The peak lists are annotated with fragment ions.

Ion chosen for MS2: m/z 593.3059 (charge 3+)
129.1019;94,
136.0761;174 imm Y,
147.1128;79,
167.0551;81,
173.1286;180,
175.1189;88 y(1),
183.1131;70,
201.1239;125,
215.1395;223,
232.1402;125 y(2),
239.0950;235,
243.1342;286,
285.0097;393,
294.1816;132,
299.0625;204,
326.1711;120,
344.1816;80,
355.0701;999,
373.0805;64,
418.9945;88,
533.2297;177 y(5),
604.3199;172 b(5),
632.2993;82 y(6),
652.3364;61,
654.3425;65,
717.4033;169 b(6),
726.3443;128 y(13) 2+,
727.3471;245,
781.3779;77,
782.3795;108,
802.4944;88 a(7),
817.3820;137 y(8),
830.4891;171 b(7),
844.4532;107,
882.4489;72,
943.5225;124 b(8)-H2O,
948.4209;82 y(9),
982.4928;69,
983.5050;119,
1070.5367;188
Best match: RGLNYIIMGQVGEDGR - confident
Modified residues: none; Chemical formula: C75H124N24O24S; Calculated monoisotopic mass: 1776.8941 Da; Error: +1.0 ppm; Bonds covered: 9 of 15; Organism: Homo sapiens; Precursor neutral mass: 1776.896 Da; Stretches of unproven order: R1-L3, N4-Y5, G9-Q10, G12-D14

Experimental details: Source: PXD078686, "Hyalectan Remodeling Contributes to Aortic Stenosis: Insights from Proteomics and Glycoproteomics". Sample source (organism): Homo sapiens. Sample details: material: aortic valve leaflet; extract: 4 M guanidine hydrochloride extract (core matrisome), deglycosylated. Protease for the digest: trypsin. The instrument was Q Exactive HF, and the fragmentation method was HCD.